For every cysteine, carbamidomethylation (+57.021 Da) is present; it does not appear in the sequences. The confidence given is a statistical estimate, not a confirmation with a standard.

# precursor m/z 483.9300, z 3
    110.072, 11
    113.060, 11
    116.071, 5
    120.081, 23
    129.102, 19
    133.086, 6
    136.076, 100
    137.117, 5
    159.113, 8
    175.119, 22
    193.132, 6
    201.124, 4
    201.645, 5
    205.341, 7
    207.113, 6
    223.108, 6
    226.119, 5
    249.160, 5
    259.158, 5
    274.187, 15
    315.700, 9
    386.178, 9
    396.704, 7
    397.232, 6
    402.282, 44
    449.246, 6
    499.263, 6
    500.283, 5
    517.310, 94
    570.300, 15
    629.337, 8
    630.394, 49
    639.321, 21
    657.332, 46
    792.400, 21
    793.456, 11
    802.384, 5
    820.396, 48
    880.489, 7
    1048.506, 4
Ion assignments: {"y1": 175.119, "y2": 274.187, "y3": 402.282, "y3++": 201.645, "y4": 517.310, "y4++": 259.158, "y5": 630.394, "y5++": 315.700, "y6": 793.456, "y6++": 397.232, "y7": 880.489, "b3": 386.178, "b4": 499.263, "b5": 570.300, "b6": 657.332, "b7": 820.396, "b9": 1048.506, "y3-NH3++": 193.132, "y4-NH3": 500.283, "b6-H2O": 639.321, "b7-H2O": 802.384, "b11-H2O++": 629.337, "a7": 792.400, "imm. Y": 136.076}
Putative IDs:
#1 NDRLASYLDKVR 90%
Mods: none; Elemental formula: C62H104N20O20; Measured neutral mass: 1448.768 Da; Order not shown by the fragments: N1-R3

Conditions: The biological material was derived from Homo sapiens. Experimental condition: strain: HEK293; material: cells; method: SILAC labelling; fraction: 01. Fragmentation used: HCD.